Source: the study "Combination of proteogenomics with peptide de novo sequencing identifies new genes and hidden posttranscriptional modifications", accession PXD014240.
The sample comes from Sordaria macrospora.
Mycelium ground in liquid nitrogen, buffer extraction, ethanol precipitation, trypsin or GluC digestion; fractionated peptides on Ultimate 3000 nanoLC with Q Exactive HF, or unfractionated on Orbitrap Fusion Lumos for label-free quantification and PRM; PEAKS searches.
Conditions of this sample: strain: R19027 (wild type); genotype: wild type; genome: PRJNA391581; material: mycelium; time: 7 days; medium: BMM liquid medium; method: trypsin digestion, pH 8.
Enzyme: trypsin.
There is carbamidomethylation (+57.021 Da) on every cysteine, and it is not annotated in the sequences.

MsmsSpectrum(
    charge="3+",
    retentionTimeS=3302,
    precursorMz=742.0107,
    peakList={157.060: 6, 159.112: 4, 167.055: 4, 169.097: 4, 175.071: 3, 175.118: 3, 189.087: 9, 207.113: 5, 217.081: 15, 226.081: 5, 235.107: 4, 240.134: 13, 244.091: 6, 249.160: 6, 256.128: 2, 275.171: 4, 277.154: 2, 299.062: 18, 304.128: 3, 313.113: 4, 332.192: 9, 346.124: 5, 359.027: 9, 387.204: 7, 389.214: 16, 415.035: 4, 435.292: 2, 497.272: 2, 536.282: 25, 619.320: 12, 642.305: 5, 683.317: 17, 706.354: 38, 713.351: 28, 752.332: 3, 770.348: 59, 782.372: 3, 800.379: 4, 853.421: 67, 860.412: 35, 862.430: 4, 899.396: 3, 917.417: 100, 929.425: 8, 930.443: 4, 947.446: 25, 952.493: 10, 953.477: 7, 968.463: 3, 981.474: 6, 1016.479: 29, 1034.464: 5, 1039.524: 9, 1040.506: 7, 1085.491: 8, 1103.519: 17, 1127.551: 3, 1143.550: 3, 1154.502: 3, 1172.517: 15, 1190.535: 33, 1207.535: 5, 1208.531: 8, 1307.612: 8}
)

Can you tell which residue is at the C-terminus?
K, that is, lysine.

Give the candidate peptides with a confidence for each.
1) SEEKPAAFSSSSVFSM(+15.99)FGGGAK: confident

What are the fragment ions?
int(SS-H2O) (157.06), int(PA) (169.10), int(SS) (175.07), a2 (189.09), int(FS-CO) (207.11), b2 (217.08), int(FS) (235.11), int(PAA) (240.13), y3 (275.17), y4 (332.19), b3 (346.12), int(PAAF) (387.20), y5 (389.21), y6 (536.28), y7-CH4SO (619.32), b6 (642.31), y7 (683.32), y8-CH4SO (706.35), b7 (713.35), y8-H2O (752.33), y8 (770.35), y9-CH4SO (853.42), b8 (860.41), y9 (917.42), b9 (947.45), y10-CH4SO (952.49), y10 (1016.48), y11-CH4SO (1039.52), y11 (1103.52), b12 (1208.53), b13 (1307.61)

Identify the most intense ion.
m/z: 917.417 | Ion: y9 | Description: the last 9 residues (FSMFGGGAK), charge 1+

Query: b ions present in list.
b2, b3, b6, b7, b8, b9, b12 and b13.

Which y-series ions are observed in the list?
y3, y4, y5, y6, y7, y8, y9, y10 and y11.